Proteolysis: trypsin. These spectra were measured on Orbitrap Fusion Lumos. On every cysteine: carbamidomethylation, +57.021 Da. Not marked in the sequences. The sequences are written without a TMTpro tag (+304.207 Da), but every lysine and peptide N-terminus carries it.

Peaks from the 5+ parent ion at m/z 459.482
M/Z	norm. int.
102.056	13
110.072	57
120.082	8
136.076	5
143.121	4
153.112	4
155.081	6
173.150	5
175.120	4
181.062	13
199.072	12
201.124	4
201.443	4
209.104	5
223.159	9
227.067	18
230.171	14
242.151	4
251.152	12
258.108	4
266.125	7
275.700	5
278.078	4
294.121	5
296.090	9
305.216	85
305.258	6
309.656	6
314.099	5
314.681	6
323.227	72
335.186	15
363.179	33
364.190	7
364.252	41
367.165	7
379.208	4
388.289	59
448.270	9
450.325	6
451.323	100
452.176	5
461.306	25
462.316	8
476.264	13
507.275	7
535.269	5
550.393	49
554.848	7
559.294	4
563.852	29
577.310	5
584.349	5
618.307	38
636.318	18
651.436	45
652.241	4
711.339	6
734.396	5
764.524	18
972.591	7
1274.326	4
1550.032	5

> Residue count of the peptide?
Residue count: 13.

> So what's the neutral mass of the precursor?
It comes to 2292.374 Da, via (m/z − 1.00728) × 5.

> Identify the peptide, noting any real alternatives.
EDSVKPGAHLTVK, 0.99

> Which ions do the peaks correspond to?
451.323 [y1], 305.216 [intact tag], 110.072 [imm. H], 550.393 [y2], 651.436 [y3], 618.307 [b3-H2O], 363.179 [int(PGAH)], 563.852 [y8^2+], 764.524 [y4], 636.318 [b3], 102.056 [imm. E], 476.264 [int(PGAHL)], 554.848 [y8-H2O^2+], 266.125 [int(GAH)], 584.349 [b5^2+], 275.700 [y2^2+], 577.310 [int(PGAHLT)], 379.208 [int(GAHL)]

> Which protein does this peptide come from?
Heterogeneous nuclear ribonucleoprotein A3 (Hnrnpa3, Q8BG05), residues 114 to 126; it is shared, with other genes numbering 1.

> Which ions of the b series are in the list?
b3 and b5.

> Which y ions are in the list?
y1, y2, y3, y4 and y8.

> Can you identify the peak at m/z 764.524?
The peak at m/z 764.524 is y4: the last 4 residues (LTVK), charge 1+.